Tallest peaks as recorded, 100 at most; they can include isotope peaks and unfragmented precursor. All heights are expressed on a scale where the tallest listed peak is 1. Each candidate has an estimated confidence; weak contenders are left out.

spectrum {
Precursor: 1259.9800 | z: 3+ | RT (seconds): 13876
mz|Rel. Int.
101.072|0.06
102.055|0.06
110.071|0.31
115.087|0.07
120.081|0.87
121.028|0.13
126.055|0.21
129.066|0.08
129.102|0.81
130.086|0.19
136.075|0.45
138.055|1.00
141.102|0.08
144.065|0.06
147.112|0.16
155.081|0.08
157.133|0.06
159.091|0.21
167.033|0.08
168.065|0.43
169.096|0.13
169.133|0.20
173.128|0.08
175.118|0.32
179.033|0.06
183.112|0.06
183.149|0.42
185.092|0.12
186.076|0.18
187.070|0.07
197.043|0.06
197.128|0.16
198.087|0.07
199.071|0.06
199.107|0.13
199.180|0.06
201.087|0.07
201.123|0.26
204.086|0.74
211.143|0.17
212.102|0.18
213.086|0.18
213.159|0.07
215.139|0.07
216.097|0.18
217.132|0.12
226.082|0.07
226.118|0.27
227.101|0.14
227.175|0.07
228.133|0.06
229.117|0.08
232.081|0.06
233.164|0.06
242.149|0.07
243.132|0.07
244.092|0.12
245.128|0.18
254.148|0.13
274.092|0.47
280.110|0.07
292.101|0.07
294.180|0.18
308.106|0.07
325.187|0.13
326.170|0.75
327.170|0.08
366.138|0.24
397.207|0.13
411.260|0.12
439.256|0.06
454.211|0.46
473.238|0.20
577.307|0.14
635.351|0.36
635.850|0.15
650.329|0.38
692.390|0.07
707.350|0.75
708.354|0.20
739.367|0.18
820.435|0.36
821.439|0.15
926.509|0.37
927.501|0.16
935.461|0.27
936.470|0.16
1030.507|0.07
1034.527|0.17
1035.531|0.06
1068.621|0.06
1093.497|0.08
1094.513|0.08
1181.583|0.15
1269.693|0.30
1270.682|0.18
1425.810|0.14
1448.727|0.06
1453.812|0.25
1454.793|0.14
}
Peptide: TNKPSRLPFLDIAPLDIGGADQ[Deamidated]EFFVDIGPVC[Carbamidomethyl]FK, probability 45%; alternatively TNKPSRLPFLDIAPLDIGGADQEFFVDIGPVC[Carbamidomethyl]FK at M+1, probability 40%
Taxon: Homo sapiens | Neutral mass: 3776.918 Da
Peak assignments (first sequence): F immonium 120.081 | y1-H2O 129.102 | internal-PLD 326.170 | y6 707.350 | y3 454.211 | y5 650.329 | y7 820.435 | b11^2+ 635.351 | b11 1269.693 | y8 935.461 | b13 1453.812 | y6 iso1 708.354 | internal-PFLD 473.238 | y1-NH3 130.086 | y2 294.180 | b2 216.097 | y9 1034.527 | y8 iso1 936.470 | y1 147.112 | y7 iso1 821.439 | y10 1181.583 | b11^2+ iso1 635.850 | a13 1425.810 | internal-GPV 254.148 | internal-DIAP 397.207 | internal-GAD 244.092 | internal-PLD iso1 327.170 | b2-H2O 198.087 | internal-PLDI 439.256 | y9 iso1 1035.531 | E immonium 102.055 | internal-IGG 228.133 | b2-NH3 199.071

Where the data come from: The sample originates from Homo sapiens. Recorded for this sample: material: primary fibroblasts; treatment: interleukin 1-beta; extract: cytoplasmic fraction; method: Q Exactive, data-dependent, label-free. The proteins underwent trypsin digestion. For these spectra the fragmentation method was HCD.